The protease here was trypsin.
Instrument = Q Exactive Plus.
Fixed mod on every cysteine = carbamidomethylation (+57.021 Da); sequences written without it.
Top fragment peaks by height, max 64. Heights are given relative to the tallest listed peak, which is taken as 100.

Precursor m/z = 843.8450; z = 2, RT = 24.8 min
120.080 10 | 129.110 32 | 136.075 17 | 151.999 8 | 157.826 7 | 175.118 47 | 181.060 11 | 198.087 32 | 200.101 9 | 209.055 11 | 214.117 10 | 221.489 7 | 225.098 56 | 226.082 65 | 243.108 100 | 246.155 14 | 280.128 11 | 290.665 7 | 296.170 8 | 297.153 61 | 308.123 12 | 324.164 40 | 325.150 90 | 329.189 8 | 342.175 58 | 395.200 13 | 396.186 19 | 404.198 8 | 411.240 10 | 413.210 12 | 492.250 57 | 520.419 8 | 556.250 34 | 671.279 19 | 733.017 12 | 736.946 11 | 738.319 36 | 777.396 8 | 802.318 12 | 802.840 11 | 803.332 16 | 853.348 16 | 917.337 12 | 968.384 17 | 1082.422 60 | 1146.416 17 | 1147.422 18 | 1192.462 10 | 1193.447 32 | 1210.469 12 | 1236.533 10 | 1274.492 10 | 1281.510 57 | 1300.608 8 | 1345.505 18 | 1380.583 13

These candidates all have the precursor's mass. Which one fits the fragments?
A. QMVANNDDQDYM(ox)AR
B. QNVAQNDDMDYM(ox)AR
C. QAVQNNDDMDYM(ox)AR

Option B, QNVAQNDDMDYM(ox)AR.

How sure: confident
Fragment annotation: b2 at 243.108 | b3-NH3 at 325.150 | b2-NH3 at 226.082 | y9-CH4SO at 1082.422 | b3 at 342.175 | y4-CH4SO at 492.250 | y11-CH4SO at 1281.510 | b2-H2O at 225.098 | y1 at 175.118 | b3-H2O at 324.164 | y6-CH4SO at 738.319 | y4 at 556.250 | b4-NH3 at 396.186 | y5 at 671.279 | y9 M+1 at 1147.422 | y11 at 1345.505 | y9 at 1146.416 | imm. Y at 136.075 | y7-CH4SO at 853.348 | y2 at 246.155 | y12-CH4SO at 1380.583 | b4-H2O at 395.200 | b4 at 413.210 | y6 at 802.318 | y7 at 917.337 | y10-CH4SO at 1210.469 | int(NV) at 214.117 | int(AQ) at 200.101 | y3-CH4SO at 329.189